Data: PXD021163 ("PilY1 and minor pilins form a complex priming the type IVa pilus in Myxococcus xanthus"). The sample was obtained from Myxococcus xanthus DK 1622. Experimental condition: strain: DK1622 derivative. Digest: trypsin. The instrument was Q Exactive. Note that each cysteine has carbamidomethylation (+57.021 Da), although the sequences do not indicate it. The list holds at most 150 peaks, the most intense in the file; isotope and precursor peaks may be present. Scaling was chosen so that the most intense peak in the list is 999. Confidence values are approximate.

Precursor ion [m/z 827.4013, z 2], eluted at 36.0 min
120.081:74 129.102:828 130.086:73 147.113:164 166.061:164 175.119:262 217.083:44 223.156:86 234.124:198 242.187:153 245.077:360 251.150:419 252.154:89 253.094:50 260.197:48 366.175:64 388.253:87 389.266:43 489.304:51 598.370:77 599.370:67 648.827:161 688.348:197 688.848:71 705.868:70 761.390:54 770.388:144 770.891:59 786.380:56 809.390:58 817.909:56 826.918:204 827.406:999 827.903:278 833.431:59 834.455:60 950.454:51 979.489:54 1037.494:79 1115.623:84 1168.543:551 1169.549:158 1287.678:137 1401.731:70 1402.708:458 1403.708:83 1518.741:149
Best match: DELKGDYSDAATGALK (secure)
Precursor mass error: -0.8 ppm; Intensity explained: 53%; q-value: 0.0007; Protein: M3 family oligoendopeptidase (MXAN_3583, Q1D6F0); Location: 289-304; Species: Myxococcus xanthus; Observed mass: 1652.788 Da; Order taken from the database: D1-E2, G5-Y7, S8-A11, G13-A14
Marked peaks:
  129.102 y1-H2O
  130.086 y1-NH3
  147.113 y1
  217.083 a2
  242.187 y2-H2O
  245.077 b2
  260.197 y2
  388.253 y4
  489.304 y5
  648.827 y13 2+
  761.390 y15-NH3 2+
  827.406 parent 2+
  827.903 parent 2+ 13C
  833.431 y9
  979.489 y10-NH3
  1168.543 y12
  1169.549 y12 13C